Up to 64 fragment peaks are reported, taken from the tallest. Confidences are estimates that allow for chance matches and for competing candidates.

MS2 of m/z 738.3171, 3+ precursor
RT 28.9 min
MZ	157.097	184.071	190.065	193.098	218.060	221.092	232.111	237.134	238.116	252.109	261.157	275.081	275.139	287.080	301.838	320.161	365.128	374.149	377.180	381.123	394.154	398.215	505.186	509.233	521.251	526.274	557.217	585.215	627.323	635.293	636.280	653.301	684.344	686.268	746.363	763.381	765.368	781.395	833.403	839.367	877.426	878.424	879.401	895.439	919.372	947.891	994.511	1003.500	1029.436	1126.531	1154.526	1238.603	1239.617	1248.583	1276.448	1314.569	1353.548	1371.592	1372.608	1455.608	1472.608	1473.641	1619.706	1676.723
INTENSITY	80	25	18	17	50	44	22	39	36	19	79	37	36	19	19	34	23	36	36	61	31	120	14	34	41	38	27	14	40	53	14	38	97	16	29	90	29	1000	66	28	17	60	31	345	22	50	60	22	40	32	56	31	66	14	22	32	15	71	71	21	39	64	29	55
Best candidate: GVYGC(+57.02)GFTGC(+57.02)C(+57.02)VNPGTQHNK [confident]
Modifications: carbamidomethylation on C5, carbamidomethylation on C10 and carbamidomethylation on C11 | Calculated mass: 2211.9248 Da | Error: +2.1 ppm | Cleavages seen: 15 of 19 | Protein match: Uncharacterized protein (SMACR_03561, A0A8S9A7P5) | Protein positions: 46-65 | Organism: Sordaria macrospora | Precursor neutral mass: 2211.929 Da | Order not fixed by the main ion series: G1-V2, F7-T8, N19-K20
Explained peaks:
b2	157.10
internal GC(+57.02)-28	190.07
internal YG-28	193.10
internal GC(+57.02)	218.06
internal YG	221.09
internal HN	252.11
y2	261.16
internal GC(+57.02)G	275.08
b3	320.16
internal C(+57.02)GF	365.13
internal C(+57.02)VN	374.15
b4	377.18
internal YGC(+57.02)	381.12
y3	398.22
internal PGTQH	521.25
y4	526.27
y5	627.32
internal PGTQHN	635.29
y6	684.34
y7-18	763.38
y7	781.40
y8-18	877.43
y8	895.44
y9	994.51
y11	1314.57
y12	1371.59
y13-17	1455.61
y14	1619.71
y15	1676.72

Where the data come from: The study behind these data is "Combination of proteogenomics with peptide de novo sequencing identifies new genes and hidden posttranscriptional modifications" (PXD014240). The sample is from Sordaria macrospora. Sample conditions: strain: R19027 (wild type); genotype: wild type; genome: PRJNA391581; material: mycelium; time: 7 days; medium: BMM liquid medium; method: trypsin digestion, pH 8. The protein sample was treated with trypsin for digestion.